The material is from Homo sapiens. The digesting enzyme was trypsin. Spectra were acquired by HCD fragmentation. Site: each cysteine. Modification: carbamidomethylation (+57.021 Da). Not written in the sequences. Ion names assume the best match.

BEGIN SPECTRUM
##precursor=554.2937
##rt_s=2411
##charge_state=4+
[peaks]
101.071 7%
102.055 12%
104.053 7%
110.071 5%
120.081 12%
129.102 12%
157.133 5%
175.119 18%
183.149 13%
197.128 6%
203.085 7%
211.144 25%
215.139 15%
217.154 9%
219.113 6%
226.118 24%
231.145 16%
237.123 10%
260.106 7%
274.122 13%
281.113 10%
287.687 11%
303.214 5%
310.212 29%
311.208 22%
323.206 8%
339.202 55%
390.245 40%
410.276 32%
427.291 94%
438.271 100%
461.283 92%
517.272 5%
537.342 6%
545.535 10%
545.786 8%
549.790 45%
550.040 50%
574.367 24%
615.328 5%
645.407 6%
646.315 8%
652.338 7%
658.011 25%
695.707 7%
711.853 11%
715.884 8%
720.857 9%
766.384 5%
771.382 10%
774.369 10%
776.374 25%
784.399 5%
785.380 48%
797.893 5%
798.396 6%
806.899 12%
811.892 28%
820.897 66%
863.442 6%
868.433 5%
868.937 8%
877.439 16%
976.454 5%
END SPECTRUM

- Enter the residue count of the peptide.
  Its length is 18 residues.

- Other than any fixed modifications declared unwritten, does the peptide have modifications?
  Modifications to report: none.

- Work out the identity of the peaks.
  {"175.119": "y1", "303.214": "y2", "390.245": "y3", "461.283": "y4", "231.145": "y4^2", "574.367": "y5", "287.687": "y5^2", "645.407": "y6", "323.206": "y6^2", "715.884": "y12^2", "615.328": "y15^3", "658.011": "y16^3", "695.707": "y17^3", "784.399": "b6", "720.857": "b11^2", "785.380": "b12^2", "820.897": "b13^2", "877.439": "b14^2", "766.384": "b6-H2O", "711.853": "b11-H2O^2", "776.374": "b12-H2O^2", "811.892": "b13-H2O^2", "868.433": "b14-H2O^2", "102.055": "a1", "215.139": "a2", "549.790": "prec-H2O^4", "550.040": "prec-NH3^4", "101.071": "Q immonium", "868.937": "b14-H2O^2+i"}

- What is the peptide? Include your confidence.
  ELQRQELEREEEALASKR [99%]

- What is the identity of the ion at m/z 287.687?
  The peak at m/z 287.687 is assigned to y5^2, which represents the last 5 residues (LASKR), charge 2+.

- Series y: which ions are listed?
  y1, y2, y3, y4, y5, y6, y12, y15, y16 and y17.